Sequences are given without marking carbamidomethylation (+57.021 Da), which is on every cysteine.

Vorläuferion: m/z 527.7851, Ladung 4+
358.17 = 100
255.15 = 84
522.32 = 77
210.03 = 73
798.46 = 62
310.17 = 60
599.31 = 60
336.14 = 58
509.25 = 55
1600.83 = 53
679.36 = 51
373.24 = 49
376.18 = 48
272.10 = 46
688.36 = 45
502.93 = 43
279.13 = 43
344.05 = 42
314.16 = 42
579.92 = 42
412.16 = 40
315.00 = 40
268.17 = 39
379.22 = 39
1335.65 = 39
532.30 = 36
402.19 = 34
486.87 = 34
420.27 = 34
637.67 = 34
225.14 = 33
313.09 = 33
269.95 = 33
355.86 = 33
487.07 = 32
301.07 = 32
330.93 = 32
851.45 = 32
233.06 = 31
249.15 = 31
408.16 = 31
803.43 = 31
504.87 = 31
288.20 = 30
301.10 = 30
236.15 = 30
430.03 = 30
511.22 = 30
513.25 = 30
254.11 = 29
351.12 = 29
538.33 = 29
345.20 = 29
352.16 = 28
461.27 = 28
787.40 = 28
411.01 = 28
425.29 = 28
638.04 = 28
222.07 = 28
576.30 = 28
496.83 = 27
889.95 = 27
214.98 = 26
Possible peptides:
1. SIIDFIDKNYTLYHIPR | possible, 60%
Precursor neutral mass: 2107.111 Da
Ions assigned: 255.15 -> y2-NH3, 522.32 -> y4, 576.30 -> b5, 798.46 -> y6

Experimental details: Sample species: Saccharomyces cerevisiae. Recorded for this sample: material: mitochondria. The protease used was trypsin. The data come from impact II. The peak lists were processed by MaxQuant, which moves fragments of known charge to their 1+ m/z.